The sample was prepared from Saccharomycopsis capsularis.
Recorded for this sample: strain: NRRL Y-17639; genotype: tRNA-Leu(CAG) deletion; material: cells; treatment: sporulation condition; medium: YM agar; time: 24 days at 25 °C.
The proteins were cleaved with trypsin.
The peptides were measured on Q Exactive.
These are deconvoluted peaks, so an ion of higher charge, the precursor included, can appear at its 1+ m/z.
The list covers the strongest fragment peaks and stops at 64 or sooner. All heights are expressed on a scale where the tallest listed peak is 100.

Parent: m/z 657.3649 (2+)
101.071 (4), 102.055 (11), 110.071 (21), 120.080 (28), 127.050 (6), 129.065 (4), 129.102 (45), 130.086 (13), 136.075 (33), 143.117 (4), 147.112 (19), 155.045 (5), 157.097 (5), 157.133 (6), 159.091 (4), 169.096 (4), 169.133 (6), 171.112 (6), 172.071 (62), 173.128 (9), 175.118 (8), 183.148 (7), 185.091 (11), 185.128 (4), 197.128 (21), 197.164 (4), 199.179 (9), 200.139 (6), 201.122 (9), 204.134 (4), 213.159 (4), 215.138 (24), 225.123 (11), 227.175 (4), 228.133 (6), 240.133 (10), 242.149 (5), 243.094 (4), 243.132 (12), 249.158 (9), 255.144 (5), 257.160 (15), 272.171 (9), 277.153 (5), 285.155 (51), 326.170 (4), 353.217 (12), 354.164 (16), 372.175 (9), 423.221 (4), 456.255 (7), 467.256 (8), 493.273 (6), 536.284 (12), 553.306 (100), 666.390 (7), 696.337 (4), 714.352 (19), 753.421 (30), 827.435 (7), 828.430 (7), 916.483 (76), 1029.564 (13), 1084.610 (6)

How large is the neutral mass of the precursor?
1312.715 Da, from (m/z − 1.00728) × 2.

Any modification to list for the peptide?
No, none to report.

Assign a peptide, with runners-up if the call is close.
* GNLIYSLPPSPR (99%)

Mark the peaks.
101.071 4 n/a
102.055 11 n/a
110.071 21 n/a
120.080 28 n/a
127.050 6 n/a
129.065 4 n/a
129.102 45 n/a
130.086 13 n/a
136.075 33 immonium Y
143.117 4 n/a
147.112 19 n/a
155.045 5 b2-NH3
157.097 5 internal PS-CO
157.133 6 n/a
159.091 4 n/a
169.096 4 n/a
169.133 6 n/a
171.112 6 n/a
172.071 62 b2
173.128 9 internal SL-CO
175.118 8 y1
183.148 7 n/a
185.091 11 internal PS
185.128 4 n/a
197.128 21 n/a
197.164 4 n/a
199.179 9 internal LI-CO
200.139 6 internal NL-CO
201.122 9 internal SL
204.134 4 n/a
213.159 4 n/a
215.138 24 n/a
225.123 11 n/a
227.175 4 internal LI
228.133 6 internal NL
240.133 10 n/a
242.149 5 n/a
243.094 4 n/a
243.132 12 n/a
249.158 9 internal IY-CO
255.144 5 y2-NH3
257.160 15 a3
272.171 9 y2
277.153 5 internal IY
285.155 51 b3
326.170 4 n/a
353.217 12 n/a
354.164 16 n/a
372.175 9 n/a
423.221 4 n/a
456.255 7 y4
467.256 8 n/a
493.273 6 n/a
536.284 12 y5-NH3
553.306 100 y5
666.390 7 y6
696.337 4 n/a
714.352 19 n/a
753.421 30 y7
827.435 7 n/a
828.430 7 n/a
916.483 76 y8
1029.564 13 y9
1084.610 6 n/a

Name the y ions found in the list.
y1, y2, y4, y5, y6, y7, y8 and y9.

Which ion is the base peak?
m/z 553.306 is labelled y5, which refers to the last 5 residues (PPSPR), charge 1+.